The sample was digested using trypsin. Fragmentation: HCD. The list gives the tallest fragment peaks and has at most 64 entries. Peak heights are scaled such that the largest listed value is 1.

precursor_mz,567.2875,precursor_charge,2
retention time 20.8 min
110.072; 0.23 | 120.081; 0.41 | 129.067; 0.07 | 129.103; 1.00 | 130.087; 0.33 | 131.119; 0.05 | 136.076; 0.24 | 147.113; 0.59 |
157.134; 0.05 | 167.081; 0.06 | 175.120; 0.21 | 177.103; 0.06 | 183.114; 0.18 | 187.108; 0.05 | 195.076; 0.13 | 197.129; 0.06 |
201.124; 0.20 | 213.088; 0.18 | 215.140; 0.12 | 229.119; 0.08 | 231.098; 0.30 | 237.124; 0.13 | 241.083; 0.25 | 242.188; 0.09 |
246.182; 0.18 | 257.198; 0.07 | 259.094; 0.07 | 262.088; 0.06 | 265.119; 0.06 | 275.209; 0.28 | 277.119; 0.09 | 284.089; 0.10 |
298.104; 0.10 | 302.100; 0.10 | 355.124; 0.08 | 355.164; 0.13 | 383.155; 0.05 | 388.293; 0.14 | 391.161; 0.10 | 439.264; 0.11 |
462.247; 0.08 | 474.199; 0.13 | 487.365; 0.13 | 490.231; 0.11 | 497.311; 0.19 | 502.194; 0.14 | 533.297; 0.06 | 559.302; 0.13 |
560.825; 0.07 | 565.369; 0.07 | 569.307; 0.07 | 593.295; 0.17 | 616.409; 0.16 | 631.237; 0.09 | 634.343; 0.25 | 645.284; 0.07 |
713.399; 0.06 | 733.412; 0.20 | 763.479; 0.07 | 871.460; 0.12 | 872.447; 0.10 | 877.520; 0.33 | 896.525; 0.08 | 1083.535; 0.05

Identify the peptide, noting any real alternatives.
EGDVVTASEVK 99%

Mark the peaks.
y1+	147.113
y2+	246.182
y5+	533.297
y6+	634.343
y7+	733.412
b3+	302.100
y1-H2O+	129.103
y1-NH3+	130.087
b3-H2O+	284.089
b4-H2O+	383.155